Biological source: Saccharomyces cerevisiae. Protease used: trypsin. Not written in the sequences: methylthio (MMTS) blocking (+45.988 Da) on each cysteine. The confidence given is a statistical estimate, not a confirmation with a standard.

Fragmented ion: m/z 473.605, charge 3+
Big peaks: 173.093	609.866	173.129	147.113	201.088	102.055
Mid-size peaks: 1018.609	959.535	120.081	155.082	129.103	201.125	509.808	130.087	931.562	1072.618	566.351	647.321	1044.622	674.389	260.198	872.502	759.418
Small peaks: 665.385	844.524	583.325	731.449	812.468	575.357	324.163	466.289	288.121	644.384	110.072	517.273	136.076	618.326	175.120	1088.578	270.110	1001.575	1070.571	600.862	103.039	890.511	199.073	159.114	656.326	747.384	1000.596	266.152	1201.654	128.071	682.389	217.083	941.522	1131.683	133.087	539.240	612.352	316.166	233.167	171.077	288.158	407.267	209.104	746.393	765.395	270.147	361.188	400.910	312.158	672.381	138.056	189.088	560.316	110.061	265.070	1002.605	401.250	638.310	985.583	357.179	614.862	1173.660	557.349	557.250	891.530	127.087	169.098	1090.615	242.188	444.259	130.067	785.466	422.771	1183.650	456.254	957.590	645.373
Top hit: AESLSSIRPAFIK
Assignment confidence: near certain, 99%
Modifications: none; Theoretical neutral mass: 1417.7929 Da; Share of listed intensity explained: 68%; Bonds covered: 12 of 12; From protein: 3-ketoacyl-CoA thiolase, peroxisomal (POT1, P27796); Location: 251-263; Organism: Saccharomyces cerevisiae; Precursor neutral mass: 1417.793 Da; Peptide ends: one end was not made by the enzyme
Fragment annotation: 173.093 -> a2, 609.866 -> y11++, 173.129 -> internal SL-CO, 147.113 -> y1, 201.088 -> b2, 102.055 -> E immonium, 1018.609 -> y9, 120.081 -> F immonium, 129.103 -> y1-H2O, 201.125 -> internal SL, 509.808 -> y9++, 130.087 -> y1-NH3, 566.351 -> y10++, 674.389 -> y12++, 260.198 -> y2, 665.385 -> y12-H2O++, 731.449 -> y6, 575.357 -> y5, 466.289 -> y8++, 288.121 -> b3, 270.110 -> b3-H2O, 1001.575 -> y9-NH3, 600.862 -> y11-H2O++, 199.073 -> internal ES-H2O, 1000.596 -> y9-H2O, 217.083 -> internal ES, 941.522 -> b9, 1131.683 -> y10, 316.166 -> internal PAF, 288.158 -> internal SLS, 407.267 -> y3, 270.147 -> internal SLS-H2O, 189.088 -> internal ES-CO, 557.349 -> y10-H2O++, 557.250 -> b6-H2O, 169.098 -> internal PA, 242.188 -> y2-H2O, 444.259 -> internal SSIR, 422.771 -> y7++